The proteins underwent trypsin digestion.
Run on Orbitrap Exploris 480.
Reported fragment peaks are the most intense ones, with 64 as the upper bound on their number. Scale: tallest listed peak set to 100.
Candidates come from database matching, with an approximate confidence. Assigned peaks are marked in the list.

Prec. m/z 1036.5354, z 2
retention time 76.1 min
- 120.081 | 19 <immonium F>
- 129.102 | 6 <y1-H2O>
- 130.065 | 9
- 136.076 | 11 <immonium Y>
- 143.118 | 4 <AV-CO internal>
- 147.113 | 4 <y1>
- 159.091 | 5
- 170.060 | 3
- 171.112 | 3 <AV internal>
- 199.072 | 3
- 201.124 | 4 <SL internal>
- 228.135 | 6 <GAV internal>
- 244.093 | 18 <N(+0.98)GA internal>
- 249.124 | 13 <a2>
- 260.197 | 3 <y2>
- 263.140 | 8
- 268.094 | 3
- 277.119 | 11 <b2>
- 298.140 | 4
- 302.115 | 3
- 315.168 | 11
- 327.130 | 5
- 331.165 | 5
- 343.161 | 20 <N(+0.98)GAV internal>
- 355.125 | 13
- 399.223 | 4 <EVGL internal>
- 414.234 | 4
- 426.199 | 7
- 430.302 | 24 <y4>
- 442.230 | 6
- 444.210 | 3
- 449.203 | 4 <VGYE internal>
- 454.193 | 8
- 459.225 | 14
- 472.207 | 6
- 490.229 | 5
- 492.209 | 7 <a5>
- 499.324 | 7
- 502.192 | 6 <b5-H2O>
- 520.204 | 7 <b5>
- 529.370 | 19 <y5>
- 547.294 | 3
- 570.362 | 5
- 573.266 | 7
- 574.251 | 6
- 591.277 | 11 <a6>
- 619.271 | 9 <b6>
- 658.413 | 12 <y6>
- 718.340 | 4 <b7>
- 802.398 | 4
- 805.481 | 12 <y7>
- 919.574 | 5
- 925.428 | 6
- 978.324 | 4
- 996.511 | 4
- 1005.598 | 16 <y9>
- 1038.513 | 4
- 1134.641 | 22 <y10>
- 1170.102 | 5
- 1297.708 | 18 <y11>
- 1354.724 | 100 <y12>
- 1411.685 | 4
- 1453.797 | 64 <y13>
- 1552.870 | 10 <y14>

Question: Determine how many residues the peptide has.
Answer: Residue count: 19.

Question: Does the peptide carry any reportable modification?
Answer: Yes, it is modified: deamidation on N3.

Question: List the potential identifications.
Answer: FEN(+0.98)GAVVGYESLFEVGLIK
Match confidence: fairly confident

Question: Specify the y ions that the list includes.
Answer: y1, y2, y4, y5, y6, y7, y9, y10, y11, y12, y13 and y14.

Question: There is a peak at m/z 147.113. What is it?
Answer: It is y1 at m/z 147.113: the last residue (K), charge 1+.

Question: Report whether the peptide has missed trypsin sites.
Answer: It has none.